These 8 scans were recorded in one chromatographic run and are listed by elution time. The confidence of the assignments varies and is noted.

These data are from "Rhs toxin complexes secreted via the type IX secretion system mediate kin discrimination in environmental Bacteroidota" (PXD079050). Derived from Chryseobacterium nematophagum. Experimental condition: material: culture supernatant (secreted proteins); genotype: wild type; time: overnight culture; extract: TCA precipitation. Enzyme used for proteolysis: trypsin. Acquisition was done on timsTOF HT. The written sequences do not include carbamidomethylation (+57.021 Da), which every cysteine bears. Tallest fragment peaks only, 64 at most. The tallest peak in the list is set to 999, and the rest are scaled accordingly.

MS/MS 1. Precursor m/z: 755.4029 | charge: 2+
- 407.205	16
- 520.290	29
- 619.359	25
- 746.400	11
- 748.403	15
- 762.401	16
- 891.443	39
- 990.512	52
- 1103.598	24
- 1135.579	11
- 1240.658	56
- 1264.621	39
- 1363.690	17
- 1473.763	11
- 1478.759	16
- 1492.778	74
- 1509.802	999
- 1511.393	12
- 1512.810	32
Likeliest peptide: M(ox)KNLIAN(deam)TVDFVK
Confidence: 0.15
Other contenders: M(ox)KN(deam)LIANTVDFVK - 0.10; none of these - 0.75
Positional isomers that this scan does not fully resolve.
Matched peaks, assuming the first:
1509.802,parent
990.512,y9-NH3
1264.621,b11
1103.598,y10-NH3
1363.690,b12
746.400,parent-H2O++

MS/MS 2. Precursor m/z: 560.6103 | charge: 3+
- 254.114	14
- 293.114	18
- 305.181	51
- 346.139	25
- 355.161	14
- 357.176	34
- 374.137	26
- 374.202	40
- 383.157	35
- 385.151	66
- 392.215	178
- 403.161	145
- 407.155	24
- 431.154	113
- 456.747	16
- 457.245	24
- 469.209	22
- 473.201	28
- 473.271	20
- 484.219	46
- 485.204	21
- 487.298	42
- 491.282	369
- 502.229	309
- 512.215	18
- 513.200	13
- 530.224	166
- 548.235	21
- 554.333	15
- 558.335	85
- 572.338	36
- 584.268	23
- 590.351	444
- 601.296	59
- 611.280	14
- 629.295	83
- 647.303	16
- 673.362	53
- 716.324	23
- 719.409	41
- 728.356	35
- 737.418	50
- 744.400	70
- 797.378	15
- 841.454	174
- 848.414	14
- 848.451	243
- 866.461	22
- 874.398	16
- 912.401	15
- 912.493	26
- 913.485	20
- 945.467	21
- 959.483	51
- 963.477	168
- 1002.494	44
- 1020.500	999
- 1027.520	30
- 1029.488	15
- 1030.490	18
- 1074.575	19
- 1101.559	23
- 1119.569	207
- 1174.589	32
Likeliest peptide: YENVFN(deam)APADAPSKR
Confidence: 0.85
Other contenders: none of these - 0.15
Matched peaks:
841.454,y8
558.335,y5
744.400,y7
673.362,y6
487.298,y4
1174.589,y11
1027.520,y10
912.493,y9
407.155,b3
293.114,b2
456.747,y9++

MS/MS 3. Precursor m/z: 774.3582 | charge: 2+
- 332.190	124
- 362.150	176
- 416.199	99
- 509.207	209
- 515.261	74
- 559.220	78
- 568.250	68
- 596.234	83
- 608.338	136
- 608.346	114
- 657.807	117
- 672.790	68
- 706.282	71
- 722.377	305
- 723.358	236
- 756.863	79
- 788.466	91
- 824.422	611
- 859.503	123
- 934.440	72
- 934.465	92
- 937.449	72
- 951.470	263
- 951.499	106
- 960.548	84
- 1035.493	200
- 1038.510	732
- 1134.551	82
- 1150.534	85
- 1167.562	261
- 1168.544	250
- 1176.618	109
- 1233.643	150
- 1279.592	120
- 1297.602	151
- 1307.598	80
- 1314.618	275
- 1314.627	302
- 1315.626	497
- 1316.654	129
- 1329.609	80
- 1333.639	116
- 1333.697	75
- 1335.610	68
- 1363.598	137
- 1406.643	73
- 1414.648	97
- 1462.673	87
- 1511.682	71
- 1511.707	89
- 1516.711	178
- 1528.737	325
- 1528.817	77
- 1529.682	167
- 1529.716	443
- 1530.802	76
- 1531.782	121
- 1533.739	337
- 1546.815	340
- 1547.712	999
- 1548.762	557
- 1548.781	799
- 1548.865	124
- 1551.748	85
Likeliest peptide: MTFESQTN(deam)YLNAK
Confidence: 0.60
Other contenders: MTFESQTNYLNAK via the M+1 peak - 0.35
Matched peaks, assuming the first:
824.422,y7
1315.626,y11
1168.544,y10
723.358,y6
509.207,b4
362.150,b3-H2O
1297.602,y11-H2O
608.338,y5
332.190,y3
934.465,y8-H2O
1150.534,y10-H2O
596.234,b5
706.282,b6-H2O

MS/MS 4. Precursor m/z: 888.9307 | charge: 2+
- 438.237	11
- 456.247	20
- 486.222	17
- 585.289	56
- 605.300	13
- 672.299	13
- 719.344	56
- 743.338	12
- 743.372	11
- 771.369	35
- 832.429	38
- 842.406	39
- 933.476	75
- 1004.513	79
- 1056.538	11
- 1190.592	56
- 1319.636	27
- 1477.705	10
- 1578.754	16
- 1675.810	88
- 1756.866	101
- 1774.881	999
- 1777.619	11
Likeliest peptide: VPTSAEWATLNTN(deam)NTR via the M+1 peak
Confidence: 0.25
Other contenders: VPTSAEWATLNTNN(deam)TR via the M+1 peak - 0.20; VPTSAEWATLNTN(deam)N(deam)TR - 0.05; VPTSAEWATLN(deam)TN(deam)NTR - 0.05; none of these - 0.45
Matched peaks, assuming the first:
585.289,b6
842.406,b8
771.369,b7
456.247,b5
438.237,b5-H2O
743.372,a7
1056.538,b10

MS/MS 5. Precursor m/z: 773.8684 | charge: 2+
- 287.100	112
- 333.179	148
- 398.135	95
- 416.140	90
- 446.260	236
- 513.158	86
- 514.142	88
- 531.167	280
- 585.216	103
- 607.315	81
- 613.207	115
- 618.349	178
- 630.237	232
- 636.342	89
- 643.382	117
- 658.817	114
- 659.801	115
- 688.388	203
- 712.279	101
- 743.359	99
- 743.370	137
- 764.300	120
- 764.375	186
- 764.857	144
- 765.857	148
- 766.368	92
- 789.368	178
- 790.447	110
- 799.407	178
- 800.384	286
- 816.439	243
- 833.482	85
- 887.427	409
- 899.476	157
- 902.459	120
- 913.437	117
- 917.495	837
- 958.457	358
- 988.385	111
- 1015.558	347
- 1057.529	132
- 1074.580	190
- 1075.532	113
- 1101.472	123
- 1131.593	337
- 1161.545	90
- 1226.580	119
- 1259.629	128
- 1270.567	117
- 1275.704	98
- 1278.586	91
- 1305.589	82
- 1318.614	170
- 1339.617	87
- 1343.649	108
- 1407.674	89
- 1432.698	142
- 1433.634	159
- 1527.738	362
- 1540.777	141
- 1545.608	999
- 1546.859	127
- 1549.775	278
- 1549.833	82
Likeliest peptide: N(deam)GNEDVTQEIIDAK
Confidence: 0.75
Other contenders: NGN(deam)EDVTQEIIDAK - 0.25
Positional isomers that this scan does not fully resolve.
Matched peaks, assuming the first:
917.495,y8
1131.593,y10
531.167,b5
816.439,y7
446.260,y4
630.237,b6
688.388,y6
899.476,y8-H2O
333.179,y3
764.857,parent-H2O++
1101.472,b10
613.207,b6-NH3
287.100,b3
988.385,b9
398.135,b4-H2O
416.140,b4
514.142,b5-NH3
513.158,b5-H2O

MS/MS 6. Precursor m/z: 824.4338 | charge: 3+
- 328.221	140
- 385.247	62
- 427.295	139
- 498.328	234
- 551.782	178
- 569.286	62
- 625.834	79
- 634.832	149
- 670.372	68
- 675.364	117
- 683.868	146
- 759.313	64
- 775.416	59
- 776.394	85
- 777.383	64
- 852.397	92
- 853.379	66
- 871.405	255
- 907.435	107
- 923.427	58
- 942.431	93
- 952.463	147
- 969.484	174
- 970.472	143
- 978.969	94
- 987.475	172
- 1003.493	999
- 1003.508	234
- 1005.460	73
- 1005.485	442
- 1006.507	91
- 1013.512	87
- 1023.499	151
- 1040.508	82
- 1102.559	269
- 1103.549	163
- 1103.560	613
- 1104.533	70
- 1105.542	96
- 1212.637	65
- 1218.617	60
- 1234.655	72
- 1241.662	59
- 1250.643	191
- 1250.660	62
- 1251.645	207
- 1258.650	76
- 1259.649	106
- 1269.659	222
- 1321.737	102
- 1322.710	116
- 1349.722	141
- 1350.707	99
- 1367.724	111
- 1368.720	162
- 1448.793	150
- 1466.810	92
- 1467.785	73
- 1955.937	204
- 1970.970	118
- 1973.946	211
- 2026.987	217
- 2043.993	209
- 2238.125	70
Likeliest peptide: TLIVAPQTAGCVGVVPMQCLQ(deam)VK via the M+1 peak
Confidence: 0.35
Other contenders: TLIVAPQ(deam)TAGCVGVVPMQ(deam)CLQVK - 0.25; TLIVAPQ(deam)TAGCVGVVPMQCLQ(deam)VK - 0.25; none of these - 0.15
Matched peaks, assuming the first:
1103.560,y9
498.328,b5
2026.987,y19-NH3
2043.993,y19
1251.645,b13-NH3
1955.937,y18-NH3
987.475,y8-NH3
1368.720,b14 isotope
1448.793,b15-H2O
1349.722,b14-H2O
328.221,b3
427.295,b4
1367.724,b14
907.435,y7
1259.649,y11
1350.707,b14-NH3
1466.810,b15
1013.512,y19-H2O++
776.394,y6
2238.125,y21-H2O
759.313,int(PMQCLQ(deam))
1250.660,b13-H2O

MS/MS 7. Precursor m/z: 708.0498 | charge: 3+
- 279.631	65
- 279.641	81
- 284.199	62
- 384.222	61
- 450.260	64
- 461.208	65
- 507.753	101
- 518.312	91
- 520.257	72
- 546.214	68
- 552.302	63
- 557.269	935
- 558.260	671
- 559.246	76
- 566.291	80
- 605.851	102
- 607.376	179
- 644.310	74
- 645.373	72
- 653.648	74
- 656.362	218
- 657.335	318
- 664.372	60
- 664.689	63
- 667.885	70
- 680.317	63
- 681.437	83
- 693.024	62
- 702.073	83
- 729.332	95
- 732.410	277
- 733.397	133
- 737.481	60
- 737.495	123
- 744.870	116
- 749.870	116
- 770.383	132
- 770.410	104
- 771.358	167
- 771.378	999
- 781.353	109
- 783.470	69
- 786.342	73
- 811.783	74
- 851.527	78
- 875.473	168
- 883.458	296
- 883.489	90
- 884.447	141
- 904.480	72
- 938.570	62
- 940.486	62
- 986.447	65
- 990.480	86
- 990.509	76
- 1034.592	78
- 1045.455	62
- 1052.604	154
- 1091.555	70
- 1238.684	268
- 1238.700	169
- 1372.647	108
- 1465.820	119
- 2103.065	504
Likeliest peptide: IIILGNLGGSNWINVPNN(deam)GR
Confidence: 0.80
Other contenders: IIILGNLGGSNWINVPN(deam)NGR - 0.15
Positional isomers that this scan does not fully resolve.
Matched peaks, assuming the first:
771.378,y7
558.260,y5
657.335,y6
1238.684,b12
607.376,b6-NH3
1052.604,b11
884.447,y8
737.495,b7
1465.820,b14
749.870,y14++
851.527,b9
1034.592,b11-H2O
279.631,y5++
461.208,y4
938.570,b10

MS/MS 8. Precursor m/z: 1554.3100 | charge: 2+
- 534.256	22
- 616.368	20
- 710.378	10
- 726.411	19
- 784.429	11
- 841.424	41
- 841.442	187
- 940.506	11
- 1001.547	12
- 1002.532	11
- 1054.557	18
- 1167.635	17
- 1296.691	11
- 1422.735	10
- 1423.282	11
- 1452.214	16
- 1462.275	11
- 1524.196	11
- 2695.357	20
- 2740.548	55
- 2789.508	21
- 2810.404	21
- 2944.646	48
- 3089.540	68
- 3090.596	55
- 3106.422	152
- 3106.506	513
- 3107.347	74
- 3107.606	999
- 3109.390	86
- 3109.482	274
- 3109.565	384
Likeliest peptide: AIIN(deam)SNLGFAPSNNGENIILNVPPLTEER
Confidence: 0.50
Other contenders: AIINSN(deam)LGFAPSNNGENIILNVPPLTEER - 0.15; AIINSNLGFAPSNN(deam)GENIILNVPPLTEER - 0.10; none of these - 0.25
Positional isomers that this scan does not fully resolve.
Matched peaks, assuming the first:
3107.606,parent
841.442,y7
534.256,y4
2810.404,y26
2695.357,y25
1054.557,y9
1167.635,y10
1002.532,b10
940.506,y8
784.429,b8
710.378,b7-NH3